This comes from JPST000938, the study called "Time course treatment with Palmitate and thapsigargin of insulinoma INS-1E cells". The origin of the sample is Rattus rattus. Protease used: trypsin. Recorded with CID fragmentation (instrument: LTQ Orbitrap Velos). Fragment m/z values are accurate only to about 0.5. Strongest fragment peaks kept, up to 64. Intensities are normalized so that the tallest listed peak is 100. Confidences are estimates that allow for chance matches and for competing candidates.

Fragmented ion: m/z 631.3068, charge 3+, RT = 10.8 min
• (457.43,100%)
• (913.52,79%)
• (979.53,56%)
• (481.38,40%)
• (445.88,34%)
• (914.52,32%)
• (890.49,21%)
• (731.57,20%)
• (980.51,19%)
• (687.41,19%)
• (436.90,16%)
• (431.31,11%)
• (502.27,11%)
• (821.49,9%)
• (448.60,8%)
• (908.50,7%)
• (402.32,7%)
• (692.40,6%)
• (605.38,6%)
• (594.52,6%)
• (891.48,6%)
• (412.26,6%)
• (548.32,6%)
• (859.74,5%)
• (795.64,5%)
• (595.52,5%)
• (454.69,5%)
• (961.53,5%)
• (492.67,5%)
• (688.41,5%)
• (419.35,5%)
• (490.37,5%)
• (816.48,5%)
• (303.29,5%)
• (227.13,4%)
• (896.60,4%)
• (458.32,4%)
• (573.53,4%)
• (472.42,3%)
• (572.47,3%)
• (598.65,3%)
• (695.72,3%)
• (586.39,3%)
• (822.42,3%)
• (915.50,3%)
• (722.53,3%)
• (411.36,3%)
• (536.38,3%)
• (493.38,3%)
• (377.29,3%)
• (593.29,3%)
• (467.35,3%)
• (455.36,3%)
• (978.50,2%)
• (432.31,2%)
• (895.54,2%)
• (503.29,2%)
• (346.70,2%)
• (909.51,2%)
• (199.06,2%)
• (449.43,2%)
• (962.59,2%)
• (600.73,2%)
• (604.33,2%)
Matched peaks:
m/z 303.29: y2+ +QR
m/z 431.31: y3+ +Q
m/z 502.27: y4+ +A
m/z 687.41: y6+ +GQ
m/z 816.48: y7+ +E
m/z 913.52: y8+ +P
m/z 457.43: y8++
m/z 536.38: y10++ +SA
m/z 419.35: b1+ +[+304.2054]-N
m/z 548.32: b2+ +E
m/z 605.38: b3+ +G
m/z 692.40: b4+ +S
m/z 821.49: b5+ +E
m/z 908.50: b6+ +S
m/z 979.53: b7+ +A
m/z 731.57: b12++
m/z 890.49: b6-H2O+
m/z 961.53: b7-H2O+
m/z 481.38: b7-H2O++
m/z 448.60: y8-H2O++ or y8-NH3++
m/z 432.31: y3+ M+1
m/z 503.29: y4+ M+1
m/z 688.41: y6+ M+1
m/z 822.42: b5+ M+1
m/z 909.51: b6+ M+1
m/z 914.52: y8+ M+1
m/z 962.59: b7-H2O+ M+1
m/z 980.51: b7+ M+1
First choice: [+304.2054]-NEGSESAPEGQAQQR (confidence 0.99)
Precursor error: +0.6 ppm
Backbone bonds with an ion: 12 of 14
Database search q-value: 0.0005
Residues whose order the peaks leave open: G10-Q11, Q14-R15